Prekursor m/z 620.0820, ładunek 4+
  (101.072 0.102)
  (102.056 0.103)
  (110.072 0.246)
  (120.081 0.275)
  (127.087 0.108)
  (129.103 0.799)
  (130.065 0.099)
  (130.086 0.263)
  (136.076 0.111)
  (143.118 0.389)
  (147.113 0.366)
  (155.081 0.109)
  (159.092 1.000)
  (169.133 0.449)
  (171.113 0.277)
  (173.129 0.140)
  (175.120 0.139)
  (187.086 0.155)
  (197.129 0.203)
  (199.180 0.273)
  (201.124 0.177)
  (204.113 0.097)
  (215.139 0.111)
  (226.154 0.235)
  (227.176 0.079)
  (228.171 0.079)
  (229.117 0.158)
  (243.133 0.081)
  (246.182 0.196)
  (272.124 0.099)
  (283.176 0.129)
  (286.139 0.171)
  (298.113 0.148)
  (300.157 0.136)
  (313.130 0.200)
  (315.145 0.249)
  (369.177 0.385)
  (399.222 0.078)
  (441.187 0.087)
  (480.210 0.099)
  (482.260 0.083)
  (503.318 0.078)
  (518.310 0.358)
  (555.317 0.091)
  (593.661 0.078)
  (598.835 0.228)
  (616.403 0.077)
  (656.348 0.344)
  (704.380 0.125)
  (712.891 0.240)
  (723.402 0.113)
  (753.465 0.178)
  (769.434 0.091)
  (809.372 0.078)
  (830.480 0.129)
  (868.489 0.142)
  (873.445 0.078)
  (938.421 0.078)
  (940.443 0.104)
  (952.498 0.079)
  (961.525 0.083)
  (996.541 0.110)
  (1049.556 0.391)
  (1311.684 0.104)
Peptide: GSWQPVGDLLIDSLQDHLEKVK (99%)
Modified residues: none
Chemical formula: C111H177N29O35
Share of listed intensity explained: 52%
Organism: Homo sapiens
Measured neutral mass: 2476.299 Da
Annotation: 101.072 (immonium Q), 102.056 (immonium E), 110.072 (immonium H), 129.103 (y1-H2O), 130.086 (y1-NH3), 147.113 (y1), 159.092 (immonium W), 228.171 (y2-H2O), 246.182 (y2), 272.124 (internal-VGD), 286.139 (internal-GDL), 313.130 (b3-H2O), 369.177 (internal-PVGD), 399.222 (internal-GDLL), 441.187 (b4-H2O), 482.260 (internal-PVGDL), 503.318 (y4), 555.317 (y9++), 598.835 (y10++), 616.403 (y5), 656.348 (y11++), 704.380 (y12-NH3++), 712.891 (y12++), 753.465 (y6), 769.434 (y13++), 868.489 (y7), 940.443 (b9), 961.525 (y17++), 996.541 (y8), 1311.684 (y11)

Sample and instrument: The origin of the sample is Homo sapiens. The sample: strain: ZR-75-1; material: cultured breast cancer cells; health: breast carcinoma cell line; method: label-free LC-MS/MS, Q Exactive. The peptides result from digestion with trypsin. Tandem mass spectra were obtained by HCD.